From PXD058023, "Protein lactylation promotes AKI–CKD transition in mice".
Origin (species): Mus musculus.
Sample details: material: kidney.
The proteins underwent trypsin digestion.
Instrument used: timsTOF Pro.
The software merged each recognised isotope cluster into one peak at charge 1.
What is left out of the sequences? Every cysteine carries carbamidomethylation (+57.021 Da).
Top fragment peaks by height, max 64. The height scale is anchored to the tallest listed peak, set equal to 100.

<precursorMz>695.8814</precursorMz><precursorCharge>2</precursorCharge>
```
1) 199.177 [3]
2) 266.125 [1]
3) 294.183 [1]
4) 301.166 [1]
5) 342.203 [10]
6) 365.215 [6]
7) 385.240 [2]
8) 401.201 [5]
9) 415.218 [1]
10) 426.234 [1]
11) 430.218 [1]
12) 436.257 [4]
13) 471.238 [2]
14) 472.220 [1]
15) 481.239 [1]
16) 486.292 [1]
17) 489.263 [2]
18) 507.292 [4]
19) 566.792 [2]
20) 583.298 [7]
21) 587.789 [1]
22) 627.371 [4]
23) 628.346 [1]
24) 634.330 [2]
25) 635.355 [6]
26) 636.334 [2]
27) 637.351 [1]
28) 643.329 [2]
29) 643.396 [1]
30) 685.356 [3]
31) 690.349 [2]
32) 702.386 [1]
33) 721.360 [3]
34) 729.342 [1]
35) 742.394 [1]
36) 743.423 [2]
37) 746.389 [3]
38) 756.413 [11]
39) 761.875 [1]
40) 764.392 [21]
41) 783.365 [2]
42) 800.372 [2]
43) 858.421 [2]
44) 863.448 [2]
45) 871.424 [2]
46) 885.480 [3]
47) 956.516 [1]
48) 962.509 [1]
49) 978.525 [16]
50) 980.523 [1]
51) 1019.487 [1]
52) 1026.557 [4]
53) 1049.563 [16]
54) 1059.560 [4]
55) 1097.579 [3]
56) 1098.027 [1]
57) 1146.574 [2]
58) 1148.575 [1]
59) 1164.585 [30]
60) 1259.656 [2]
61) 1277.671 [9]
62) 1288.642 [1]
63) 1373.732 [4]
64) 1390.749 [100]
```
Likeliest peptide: LLDAK[+86.0368]EQAAAFK
How sure: very likely
Not ruled out: n/a
Mods: hydroxyisobutyrylation on K5
Calculated monoisotopic mass: 1389.7504 Da
Precursor error: -1.5 ppm
Explained intensity: 77%
Bonds covered: 10 of 11
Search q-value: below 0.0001
Observed mass: 1389.748 Da
Residues the ladder does not order: F11-K12
Ion assignments: 199.177 -> a2, 294.183 -> y2, 342.203 -> b3, 365.215 -> y3, 401.201 -> int DAK[+86.0368], 415.218 -> int AK[+86.0368]E, 436.257 -> y4, 507.292 -> y5, 627.371 -> b5, 635.355 -> y6, 746.389 -> y7-H2O, 756.413 -> b6, 764.392 -> y7, 978.525 -> y8, 1026.557 -> b9, 1049.563 -> y9, 1097.579 -> b10, 1146.574 -> y10-H2O, 1164.585 -> y10, 1259.656 -> y11-H2O, 1277.671 -> y11, 1390.749 -> precursor